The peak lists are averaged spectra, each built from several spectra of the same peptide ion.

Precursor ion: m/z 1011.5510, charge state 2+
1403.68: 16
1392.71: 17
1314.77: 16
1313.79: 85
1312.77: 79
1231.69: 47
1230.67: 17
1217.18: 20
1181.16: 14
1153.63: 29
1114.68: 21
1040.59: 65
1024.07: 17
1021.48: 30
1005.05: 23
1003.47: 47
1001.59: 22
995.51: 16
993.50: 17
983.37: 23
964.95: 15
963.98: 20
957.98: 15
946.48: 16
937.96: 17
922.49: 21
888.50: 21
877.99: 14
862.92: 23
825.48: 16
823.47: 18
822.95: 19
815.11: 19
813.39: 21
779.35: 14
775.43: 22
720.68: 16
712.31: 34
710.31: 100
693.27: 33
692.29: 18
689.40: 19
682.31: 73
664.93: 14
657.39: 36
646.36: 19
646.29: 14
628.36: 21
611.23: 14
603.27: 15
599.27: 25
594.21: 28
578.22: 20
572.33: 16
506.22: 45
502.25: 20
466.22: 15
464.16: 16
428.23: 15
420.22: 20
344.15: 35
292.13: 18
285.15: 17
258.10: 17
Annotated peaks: 628.36 = y6 | 775.43 = y7 | 888.50 = y8 | 1001.59 = y9 | 1114.68 = y10 | 1312.77 = y12 | 822.95 = y15++ | 506.22 = b4 | 710.31 = b6 | 1021.48 = b9 | 692.29 = b6-H2O | 693.27 = b6-NH3 | 1003.47 = b9-H2O | 682.31 = a6 | 993.50 = a9 | 285.15 = internal-VQG | 1313.79 = y12 M+1 | 1314.77 = y12 M+2
Sequence: YDVQGFPTIILFIDGVPK - 0.90
Modifications: none
Elemental formula: C98H148N20O26
Theoretical neutral mass: 2021.0874 Da
Share of listed intensity explained: 42%
Bond coverage: 8 of 17
Residues the ladder does not order: Y1-V3, G5-F6, P7-T8, I13-K18

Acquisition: Sample species: Zea mays. Fragmentation technique: CID.